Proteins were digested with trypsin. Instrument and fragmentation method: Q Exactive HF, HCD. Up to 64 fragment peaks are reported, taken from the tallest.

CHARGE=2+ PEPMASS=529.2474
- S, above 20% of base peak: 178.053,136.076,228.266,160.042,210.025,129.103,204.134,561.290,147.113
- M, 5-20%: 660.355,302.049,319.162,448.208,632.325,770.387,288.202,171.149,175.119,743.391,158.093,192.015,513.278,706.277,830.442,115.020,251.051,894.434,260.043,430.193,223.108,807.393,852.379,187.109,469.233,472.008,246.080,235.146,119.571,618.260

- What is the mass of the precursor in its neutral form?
  1056.480 Da, where the mass equals 2 times (m/z − 1.00728).

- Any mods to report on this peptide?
  Yes, as follows: oxidation on M3.

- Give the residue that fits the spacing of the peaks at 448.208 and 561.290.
  gap=113.082; residue=leucine or isoleucine (L/I); residue mass=113.084

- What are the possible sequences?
  YSM(ox)VIEDGK
Est. probability: 99%

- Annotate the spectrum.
  - y1 +K, 147.113
- y2 +G, 204.134
- y3 +D, 319.162
- y4 +E, 448.208
- y5 +I, 561.290
- y6 +V, 660.355
- y7 +M(ox), 807.393
- y8 +S, 894.434
- y1-H2O, 129.103
- y2-NH3, 187.109
- y4-H2O, 430.193
- y7-CH4SO, 743.391
- a2, 223.108
- imm Y, 136.076

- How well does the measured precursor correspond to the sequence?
  The error is +0.5 ppm relative to the theoretical m/z of 529.2472.

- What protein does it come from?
  Peroxiredoxin-5, mitochondrial (LOC112460547, A0A6J1QKG7, Temnothorax curvispinosus), residues 157 to 165 (shared; other genes: 1).